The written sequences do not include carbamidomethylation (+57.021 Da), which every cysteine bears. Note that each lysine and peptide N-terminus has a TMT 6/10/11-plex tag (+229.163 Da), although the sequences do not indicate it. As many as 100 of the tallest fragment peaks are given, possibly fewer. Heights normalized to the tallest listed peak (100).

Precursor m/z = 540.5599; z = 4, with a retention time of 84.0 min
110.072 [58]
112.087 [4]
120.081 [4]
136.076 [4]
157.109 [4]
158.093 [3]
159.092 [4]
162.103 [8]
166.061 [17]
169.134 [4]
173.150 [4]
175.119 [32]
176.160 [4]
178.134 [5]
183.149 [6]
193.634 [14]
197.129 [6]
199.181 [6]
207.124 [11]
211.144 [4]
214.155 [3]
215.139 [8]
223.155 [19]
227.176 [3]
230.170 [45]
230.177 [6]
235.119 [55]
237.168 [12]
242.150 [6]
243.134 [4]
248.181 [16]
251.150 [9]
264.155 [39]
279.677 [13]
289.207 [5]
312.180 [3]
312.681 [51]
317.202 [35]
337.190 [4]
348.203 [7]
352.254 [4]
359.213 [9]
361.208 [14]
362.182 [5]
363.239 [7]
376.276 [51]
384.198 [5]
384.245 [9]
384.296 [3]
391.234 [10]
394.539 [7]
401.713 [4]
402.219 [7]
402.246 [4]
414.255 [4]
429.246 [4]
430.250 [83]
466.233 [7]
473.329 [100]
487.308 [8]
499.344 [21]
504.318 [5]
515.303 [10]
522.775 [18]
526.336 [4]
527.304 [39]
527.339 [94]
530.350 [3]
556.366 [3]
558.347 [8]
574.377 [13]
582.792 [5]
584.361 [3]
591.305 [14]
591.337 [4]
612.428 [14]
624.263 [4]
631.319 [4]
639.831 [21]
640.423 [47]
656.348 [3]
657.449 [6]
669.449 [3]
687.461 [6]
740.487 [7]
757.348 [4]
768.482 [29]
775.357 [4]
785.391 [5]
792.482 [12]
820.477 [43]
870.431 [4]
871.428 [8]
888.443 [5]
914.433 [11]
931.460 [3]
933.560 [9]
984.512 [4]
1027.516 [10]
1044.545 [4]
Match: SPLLQLPHIEEDNLRR
Conf.: 99%
Formula: C92[13C]4H160N27[15N]O28 | Error: +2.0 ppm | Intensity explained: 39% | Bond coverage: 13 of 15 | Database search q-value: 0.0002 | Taxon: Homo sapiens | Residues the ladder does not order: N13-R15
Peak identities: 110.07: imm. H; 112.09: imm. R-NH3; 157.11: y1-H2O; 158.09: y1-NH3; 175.12: y1; 230.17: tag ion; 279.68: y4++; 289.21: a1; 317.20: b1; 337.19: y5++; 348.20: internal LPH; 394.54: y9+++; 401.71: y6++; 414.26: b2; 466.23: y7++; 499.34: a3; 522.78: y8++; 527.34: b3; 558.35: y4; 582.79: y9-NH3++; 591.31: y9++; 612.43: a4; 631.32: y10-NH3++; 639.83: y10++; 640.42: b4; 656.35: y5-NH3; 740.49: a5; 768.48: b5; 785.39: y6-NH3; 914.43: y7-NH3; 931.46: y7; 1027.52: y8-NH3; 1044.55: y8

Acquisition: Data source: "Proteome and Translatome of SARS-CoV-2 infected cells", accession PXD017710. Taxonomy: Homo sapiens. Human cells were infected with SARS-CoV-2 and their proteome and translatome were profiled at 2, 6, 10 and 24 hours after infection. Samples were multiplexed with TMT labelling, with a bridge channel of control sample, and the pooled multiplex was fractionated by high-pH reversed-phase chromatography. The sample: run type: fraction series; material: cells; fraction: 5. Digestion was done with trypsin. Spectra from Q Exactive HF, fragmentation method HCD.